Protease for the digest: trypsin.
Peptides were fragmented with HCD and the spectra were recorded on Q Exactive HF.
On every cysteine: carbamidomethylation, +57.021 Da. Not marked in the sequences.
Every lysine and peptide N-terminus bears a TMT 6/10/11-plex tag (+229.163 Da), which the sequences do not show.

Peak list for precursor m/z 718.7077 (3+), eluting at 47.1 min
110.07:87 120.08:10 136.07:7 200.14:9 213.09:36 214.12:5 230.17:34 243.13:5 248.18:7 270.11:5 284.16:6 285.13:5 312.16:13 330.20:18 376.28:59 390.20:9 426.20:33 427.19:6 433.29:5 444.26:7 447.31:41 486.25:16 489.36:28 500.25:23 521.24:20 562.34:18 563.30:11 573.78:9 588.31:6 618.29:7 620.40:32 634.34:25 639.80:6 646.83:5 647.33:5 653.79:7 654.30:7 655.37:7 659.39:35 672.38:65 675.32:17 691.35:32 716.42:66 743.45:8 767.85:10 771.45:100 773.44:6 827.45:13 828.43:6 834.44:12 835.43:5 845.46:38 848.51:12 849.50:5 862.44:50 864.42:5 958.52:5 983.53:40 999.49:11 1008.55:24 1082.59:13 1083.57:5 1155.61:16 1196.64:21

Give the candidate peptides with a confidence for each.
FGEAPMHFCEVMLK, probability 99%

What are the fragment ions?
y_1 = 376.28, y_2 = 489.36, y_3 = 620.40, y_5 = 848.51, y_6 = 1008.55, y_7 = 1155.61, y_8++ = 646.83, b_3 = 563.30, b_4 = 634.34, b_6 = 862.44, b_7 = 999.49, b_7++ = 500.25, b_8++ = 573.78, b_9++ = 653.79, b_11++ = 767.85, a_6 = 834.44, immonium H = 110.07, immonium F = 120.08, tag ion = 230.17, b_9++ 13C = 654.30

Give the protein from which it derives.
Anaphase-promoting complex subunit 2 (Anapc2, F7EWF8), residues 563 to 576.

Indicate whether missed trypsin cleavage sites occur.
No.

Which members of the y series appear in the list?
y1, y2, y3, y5, y6, y7 and y8.

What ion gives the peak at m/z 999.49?
The identity of the m/z 999.49 peak is b_7: the first 7 residues (FGEAPMH), charge 1+.